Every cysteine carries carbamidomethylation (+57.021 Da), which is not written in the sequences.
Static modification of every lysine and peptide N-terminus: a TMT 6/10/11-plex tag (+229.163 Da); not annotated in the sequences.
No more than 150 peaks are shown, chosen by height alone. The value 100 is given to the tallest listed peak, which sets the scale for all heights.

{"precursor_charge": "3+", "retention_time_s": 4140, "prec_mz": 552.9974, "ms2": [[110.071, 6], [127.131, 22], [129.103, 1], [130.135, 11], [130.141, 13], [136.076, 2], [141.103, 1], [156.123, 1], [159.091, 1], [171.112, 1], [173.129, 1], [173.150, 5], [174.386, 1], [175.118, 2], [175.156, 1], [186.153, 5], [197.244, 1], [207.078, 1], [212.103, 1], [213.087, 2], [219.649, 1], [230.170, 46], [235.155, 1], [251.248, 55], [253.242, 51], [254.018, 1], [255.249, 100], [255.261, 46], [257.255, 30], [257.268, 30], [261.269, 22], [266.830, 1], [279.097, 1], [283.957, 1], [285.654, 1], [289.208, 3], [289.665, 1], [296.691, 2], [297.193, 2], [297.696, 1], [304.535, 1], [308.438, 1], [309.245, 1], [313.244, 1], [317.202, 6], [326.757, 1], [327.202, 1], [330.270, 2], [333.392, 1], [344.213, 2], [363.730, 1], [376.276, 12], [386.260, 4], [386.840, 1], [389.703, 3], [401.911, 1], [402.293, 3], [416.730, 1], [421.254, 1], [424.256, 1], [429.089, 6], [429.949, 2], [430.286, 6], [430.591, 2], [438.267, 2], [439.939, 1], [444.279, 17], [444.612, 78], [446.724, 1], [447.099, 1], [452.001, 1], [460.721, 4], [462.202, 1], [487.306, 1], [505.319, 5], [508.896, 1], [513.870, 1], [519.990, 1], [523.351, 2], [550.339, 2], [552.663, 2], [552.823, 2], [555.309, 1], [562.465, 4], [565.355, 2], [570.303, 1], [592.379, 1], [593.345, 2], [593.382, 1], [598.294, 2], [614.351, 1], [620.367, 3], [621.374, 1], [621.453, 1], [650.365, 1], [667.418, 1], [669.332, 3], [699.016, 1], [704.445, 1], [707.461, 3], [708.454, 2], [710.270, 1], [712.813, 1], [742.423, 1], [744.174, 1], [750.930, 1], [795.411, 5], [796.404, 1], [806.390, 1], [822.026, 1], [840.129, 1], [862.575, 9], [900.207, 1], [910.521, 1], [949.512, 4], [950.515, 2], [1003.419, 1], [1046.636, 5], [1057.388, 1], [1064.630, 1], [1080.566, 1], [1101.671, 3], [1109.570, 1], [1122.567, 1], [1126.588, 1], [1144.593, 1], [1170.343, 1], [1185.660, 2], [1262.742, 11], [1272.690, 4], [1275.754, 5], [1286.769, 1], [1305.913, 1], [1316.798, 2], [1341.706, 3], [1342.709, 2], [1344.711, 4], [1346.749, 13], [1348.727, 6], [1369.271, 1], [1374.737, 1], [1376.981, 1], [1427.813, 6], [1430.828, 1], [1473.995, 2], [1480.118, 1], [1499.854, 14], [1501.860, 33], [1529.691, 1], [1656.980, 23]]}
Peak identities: [(376.276, "y1 +K"), (505.319, "y2 +E"), (862.575, "y3 +K"), (1064.630, "y5 +SD"), (614.351, "y6²⁺ +Y"), (317.202, "b1 +S"), (430.286, "b2 +L"), (593.345, "b3 +Y"), (795.411, "b5 +SD"), (487.306, "y2-H2O"), (1046.636, "y5-H2O"), (289.208, "a1"), (402.293, "a2"), (565.355, "a3"), (1656.980, "p"), (136.076, "imm(Y)"), (230.170, "cleaved tag"), (127.131, "tag reporter"), (130.135, "tag reporter"), (130.141, "tag reporter")]
Best hit: SLYSDKEK
Confidence: 0.90
Error: +0.1 ppm
Intensity explained: 20%
Bond coverage: 6 of 7
Observed mass: 1655.970 Da

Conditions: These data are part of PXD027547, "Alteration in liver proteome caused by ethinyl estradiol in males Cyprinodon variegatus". Source species: Cyprinodon variegatus. Conditions of this sample: run type: fraction series; material: liver; sex: male; TMT mix: 5 ethinyl estradiol 100 ng/L pools and 5 solvent control (DMSO) pools; time: 7 days exposure. The proteins underwent trypsin digestion. Recorded on LTQ Orbitrap Elite.